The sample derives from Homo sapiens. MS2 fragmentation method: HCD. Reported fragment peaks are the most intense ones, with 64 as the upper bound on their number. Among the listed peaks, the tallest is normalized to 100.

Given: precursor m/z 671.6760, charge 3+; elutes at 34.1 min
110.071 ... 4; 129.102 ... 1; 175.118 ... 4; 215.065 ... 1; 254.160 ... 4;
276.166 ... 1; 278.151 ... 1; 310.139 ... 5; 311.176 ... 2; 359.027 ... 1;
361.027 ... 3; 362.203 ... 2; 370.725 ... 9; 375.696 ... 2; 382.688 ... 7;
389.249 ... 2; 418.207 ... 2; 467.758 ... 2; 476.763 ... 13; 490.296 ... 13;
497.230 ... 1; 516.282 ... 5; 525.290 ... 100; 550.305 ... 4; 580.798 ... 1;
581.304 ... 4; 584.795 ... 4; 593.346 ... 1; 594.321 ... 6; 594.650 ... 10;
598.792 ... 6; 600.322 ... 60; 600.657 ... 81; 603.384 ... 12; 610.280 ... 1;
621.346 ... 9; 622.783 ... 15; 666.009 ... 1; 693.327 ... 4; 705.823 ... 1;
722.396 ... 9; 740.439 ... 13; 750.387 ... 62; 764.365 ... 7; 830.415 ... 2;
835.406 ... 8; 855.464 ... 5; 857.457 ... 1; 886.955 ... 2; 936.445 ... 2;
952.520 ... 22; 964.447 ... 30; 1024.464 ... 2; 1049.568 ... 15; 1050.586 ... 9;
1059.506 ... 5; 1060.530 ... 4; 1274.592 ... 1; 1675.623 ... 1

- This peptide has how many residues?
  A total of 18 residues.

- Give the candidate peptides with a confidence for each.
  [Acetyl]-GDPRPQAAEPPDHLTITR (near certain, 99%)

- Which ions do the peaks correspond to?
  imm H (110.071), y1 (175.118), b2 (215.065), internal PR (254.160), y2 (276.166), internal PPD (310.139), y6²⁺ (370.725), b7²⁺ (382.688), y3 (389.249), b8²⁺ (418.207), y8-H2O²⁺ (467.758), y8²⁺ (476.763), y4 (490.296), y9-H2O²⁺ (516.282), y9²⁺ (525.290), internal PRPQA (550.305), y10-H2O²⁺ (580.798), y10-NH3²⁺ (581.304), y16³⁺ (600.322), y16³⁺ 13C (600.657), y5 (603.384), internal PRPQAA (621.346), precursor-NH3³⁺ (666.009), b6 (693.327), b13²⁺ (705.823), y6 (740.439), b7 (764.365), b8 (835.406), y7 (855.464), a9 (936.445), y8 (952.520), b9 (964.447), y9 (1049.568)